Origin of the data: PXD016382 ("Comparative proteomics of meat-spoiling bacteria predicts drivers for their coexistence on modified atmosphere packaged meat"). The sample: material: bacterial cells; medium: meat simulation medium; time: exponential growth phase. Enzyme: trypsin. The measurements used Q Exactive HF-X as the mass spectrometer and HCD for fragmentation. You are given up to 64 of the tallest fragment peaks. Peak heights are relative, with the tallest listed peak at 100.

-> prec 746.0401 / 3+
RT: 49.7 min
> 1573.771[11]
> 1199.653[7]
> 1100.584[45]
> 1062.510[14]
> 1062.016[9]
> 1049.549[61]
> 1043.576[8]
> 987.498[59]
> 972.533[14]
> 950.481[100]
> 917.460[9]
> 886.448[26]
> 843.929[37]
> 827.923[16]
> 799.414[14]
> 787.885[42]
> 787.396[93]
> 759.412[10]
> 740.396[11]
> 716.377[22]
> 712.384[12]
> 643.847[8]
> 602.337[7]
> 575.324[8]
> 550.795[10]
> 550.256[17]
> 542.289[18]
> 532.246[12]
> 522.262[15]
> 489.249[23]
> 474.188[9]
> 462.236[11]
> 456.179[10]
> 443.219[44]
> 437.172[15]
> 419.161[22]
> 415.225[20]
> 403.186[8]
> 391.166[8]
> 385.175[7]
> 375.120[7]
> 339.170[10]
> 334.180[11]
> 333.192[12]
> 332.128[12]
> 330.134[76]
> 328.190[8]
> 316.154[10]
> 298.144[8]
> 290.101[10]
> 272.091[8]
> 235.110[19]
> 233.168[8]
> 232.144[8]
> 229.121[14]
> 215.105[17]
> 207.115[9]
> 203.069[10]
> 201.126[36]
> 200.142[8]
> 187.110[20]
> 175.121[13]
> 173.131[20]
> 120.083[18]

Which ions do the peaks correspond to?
{"y1 +R": 175.121, "y3 +SA": 333.192, "y4 +E": 462.236, "y5 +L": 575.324, "y6 +H": 712.384, "y7 +S": 799.414, "y8 +S": 886.448, "y9 +T": 987.498, "y10 +I": 1100.584, "y10^2": 550.795, "y11 +V": 1199.653, "y12^2 +S": 643.847, "y15 +GDD": 1573.771, "y16^2 +I": 843.929, "y17^2 +F": 917.460, "y20^2 +SDS": 1062.016, "b2 +IS": 201.126, "b3 +D": 316.154, "b4 +S": 403.186, "b5 +F": 550.256, "b3-H2O": 298.144, "b4-H2O": 385.175, "b5-H2O": 532.246, "a2": 173.131, "a5": 522.262, "int(SDS-H2O)": 272.091, "int(SDS)": 290.101, "int(GDDS)": 375.120, "int(DSVI)": 415.225, "int(SDSF)": 437.172, "Imm-F": 120.083, "y20^2 iso1": 1062.510}

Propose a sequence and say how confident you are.
ISDSFIGDDSVITSSHLESAR
Assignment confidence: 99%
Probable second peptide in the scan: DVDIVYANIGAEGR (2+), giving b2 215.105, y2 232.144, b3 330.134, b4 443.219, y5 489.249, b5 542.289, y6 602.337, y7 716.377, y9 950.481, y10 1049.549